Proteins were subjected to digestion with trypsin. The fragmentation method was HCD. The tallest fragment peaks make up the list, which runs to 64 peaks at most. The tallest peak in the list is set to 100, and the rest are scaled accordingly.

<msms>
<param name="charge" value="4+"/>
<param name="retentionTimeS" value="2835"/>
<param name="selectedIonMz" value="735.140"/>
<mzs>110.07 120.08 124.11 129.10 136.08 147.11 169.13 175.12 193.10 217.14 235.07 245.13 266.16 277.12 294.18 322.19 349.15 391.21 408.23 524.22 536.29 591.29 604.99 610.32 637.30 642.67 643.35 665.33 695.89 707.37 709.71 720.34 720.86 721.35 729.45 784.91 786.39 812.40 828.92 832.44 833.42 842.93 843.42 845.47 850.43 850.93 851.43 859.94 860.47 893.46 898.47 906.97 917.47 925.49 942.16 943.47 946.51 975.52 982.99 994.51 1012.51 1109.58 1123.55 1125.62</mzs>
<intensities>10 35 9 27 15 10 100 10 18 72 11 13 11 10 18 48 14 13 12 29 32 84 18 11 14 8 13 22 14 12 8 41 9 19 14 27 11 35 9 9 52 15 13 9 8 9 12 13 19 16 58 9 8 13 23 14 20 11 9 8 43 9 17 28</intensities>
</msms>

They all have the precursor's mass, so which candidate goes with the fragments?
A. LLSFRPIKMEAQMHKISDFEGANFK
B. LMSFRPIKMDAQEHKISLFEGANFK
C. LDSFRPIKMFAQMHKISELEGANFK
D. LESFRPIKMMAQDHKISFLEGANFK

Answer: B, LMSFRPIKMDAQEHKISLFEGANFK. For the b and y ions, the match counts are 7 for A, 22 for B, 6 for C and 14 for D.

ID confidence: 0.99
Annotation:
ion	m/z
a(2)	217.14
y(23)+++	898.47
y(9)	1012.51
imm. F	120.08
y(7)	812.40
y(5)	536.29
y(10)	1125.62
y(1)-H2O	129.10
y(24)+++	942.16
y(6)	665.33
b(15)+++	604.99
y(2)	294.18
b(14)++	842.93
y(12)++	695.89
internal-SFR	391.21
b(2)	245.13
y(15)++	859.94
y(8)	925.49
y(15)-NH3++	851.43
y(3)	408.23
b(10)++	610.32
internal-HK	266.16
y(1)	147.11
imm. H	110.07
internal-FE	277.12
y(17)++	982.99
y(15)-H2O++	850.93
b(15)++	906.97
b(7)	845.47
y(16)++	917.47
y(9)-H2O	994.51
b(16)+++	642.67